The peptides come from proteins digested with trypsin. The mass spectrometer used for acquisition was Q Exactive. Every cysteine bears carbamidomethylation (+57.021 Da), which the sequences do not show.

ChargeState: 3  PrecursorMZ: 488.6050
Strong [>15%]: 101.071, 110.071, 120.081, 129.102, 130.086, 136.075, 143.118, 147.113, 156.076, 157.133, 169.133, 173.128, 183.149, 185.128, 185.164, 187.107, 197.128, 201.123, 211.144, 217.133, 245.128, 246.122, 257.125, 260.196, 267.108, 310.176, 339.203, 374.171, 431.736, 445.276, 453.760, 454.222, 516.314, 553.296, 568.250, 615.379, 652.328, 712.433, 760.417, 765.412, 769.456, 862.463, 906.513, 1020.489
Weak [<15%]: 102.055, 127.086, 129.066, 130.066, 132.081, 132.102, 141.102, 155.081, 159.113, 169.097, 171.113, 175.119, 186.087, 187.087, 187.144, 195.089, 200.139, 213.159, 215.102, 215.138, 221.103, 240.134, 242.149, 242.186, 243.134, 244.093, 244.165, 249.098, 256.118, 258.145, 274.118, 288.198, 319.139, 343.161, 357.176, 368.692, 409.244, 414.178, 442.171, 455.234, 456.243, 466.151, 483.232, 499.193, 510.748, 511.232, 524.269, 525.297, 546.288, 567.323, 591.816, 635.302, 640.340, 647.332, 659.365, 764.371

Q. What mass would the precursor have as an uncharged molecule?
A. Mass (neutral) 1462.793 Da, computed as (m/z − 1.00728) × 3.

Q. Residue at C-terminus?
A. It is lysine (K).

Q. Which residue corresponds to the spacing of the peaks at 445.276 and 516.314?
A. Gap 71.038: alanine (A), residue mass 71.037.

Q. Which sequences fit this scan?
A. IAPFEHGPVAGQIK
How sure: secure, 99%

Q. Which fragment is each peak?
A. 101.071 (Imm-Q), 102.055 (Imm-E), 110.071 (Imm-H), 120.081 (Imm-F), 129.102 (y(1)-18), 130.086 (y(1)-17), 147.113 (y(1)), 157.133 (a(2)), 185.128 (b(2)), 242.186 (y(2)-18), 257.125 (int AGQ), 260.196 (y(2)), 374.171 (int PFE), 414.178 (int FEH), 445.276 (y(4)), 453.760 (y(9)(2+)), 511.232 (int PFEH), 516.314 (y(5)), 568.250 (int PFEHG), 591.816 (y(11)(2+)), 615.379 (y(6)), 640.340 (y(12)(2+)), 712.433 (y(7)), 769.456 (y(8)), 906.513 (y(9))

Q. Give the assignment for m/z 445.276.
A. The ion y(4) accounts for m/z 445.276: the last 4 residues (GQIK), charge 1+.

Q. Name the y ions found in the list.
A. y1, y2, y4, y5, y6, y7, y8, y9, y11 and y12.

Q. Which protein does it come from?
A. Titin isoform X1 (ttn.1, A0AC58GHJ4), residues 25900 to 25913.